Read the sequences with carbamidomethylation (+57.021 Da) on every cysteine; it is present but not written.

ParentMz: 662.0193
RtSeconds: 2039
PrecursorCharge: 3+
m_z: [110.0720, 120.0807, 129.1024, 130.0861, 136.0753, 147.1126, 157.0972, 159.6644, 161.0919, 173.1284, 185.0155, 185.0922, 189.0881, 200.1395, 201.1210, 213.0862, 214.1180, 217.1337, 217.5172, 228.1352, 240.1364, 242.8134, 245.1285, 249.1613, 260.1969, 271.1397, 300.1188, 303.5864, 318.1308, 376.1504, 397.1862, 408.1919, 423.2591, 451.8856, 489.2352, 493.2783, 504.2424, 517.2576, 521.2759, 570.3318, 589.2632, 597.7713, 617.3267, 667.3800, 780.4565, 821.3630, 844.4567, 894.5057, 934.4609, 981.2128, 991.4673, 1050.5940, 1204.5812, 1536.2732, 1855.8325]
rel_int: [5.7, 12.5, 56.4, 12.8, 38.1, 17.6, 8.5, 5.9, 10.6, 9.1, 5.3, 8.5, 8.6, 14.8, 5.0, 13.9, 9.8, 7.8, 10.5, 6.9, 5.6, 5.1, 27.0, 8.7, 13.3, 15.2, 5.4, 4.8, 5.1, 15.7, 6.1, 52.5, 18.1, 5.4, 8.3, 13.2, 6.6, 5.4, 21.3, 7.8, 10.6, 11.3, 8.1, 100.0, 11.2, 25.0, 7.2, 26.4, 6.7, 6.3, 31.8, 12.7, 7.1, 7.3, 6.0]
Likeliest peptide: TSEKPDYLGVNIPFYIK
ID confidence: 99%
Formula: C94H142N20O27 | Calculated monoisotopic mass: 1983.0353 Da | Share of listed intensity explained: 81% | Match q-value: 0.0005 | From protein: Uncharacterized protein (H312_01525, A0A059F240) | Protein positions: 23-39 | Protein's organism: Anncaliia algerae
Peak assignments: 147.1126 -> y1 +K | 260.1969 -> y2 +I | 423.2591 -> y3 +Y | 570.3318 -> y4 +F | 667.3800 -> y5 +P | 780.4565 -> y6 +I | 894.5057 -> y7 +N | 1050.5940 -> y9 +GV | 189.0881 -> b2 +TS | 318.1308 -> b3 +E | 821.3630 -> b7 | 934.4609 -> b8 +L | 991.4673 -> b9 +G | 1204.5812 -> b11 +VN | 129.1024 -> y1-H2O | 130.0861 -> y1-NH3 | 300.1188 -> b3-H2O | 161.0919 -> a2 | 157.0972 -> GV internal | 185.0922 -> PD-CO internal | 200.1395 -> NI-CO internal | 213.0862 -> PD internal | 214.1180 -> VN internal | 217.1337 -> PF-CO internal | 228.1352 -> NI internal | 245.1285 -> PF internal | 271.1397 -> GVN internal | 376.1504 -> PDY internal | 408.1919 -> PFY internal | 489.2352 -> PDYL internal | 504.2424 -> KPDY internal | 521.2759 -> IPFY internal | 120.0807 -> immonium F | 136.0753 -> immonium Y

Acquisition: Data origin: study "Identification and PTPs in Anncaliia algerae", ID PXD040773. Sampled organism(s): Anncaliia algerae. Experimental condition: material: purified polar tubes from germinated spores; extract: sequential extract: 2.5% SDS, then 2.5% SDS with 100 mM DTT. Peptides were produced with trypsin as the protease. Run on Q Exactive HF, fragmented with HCD.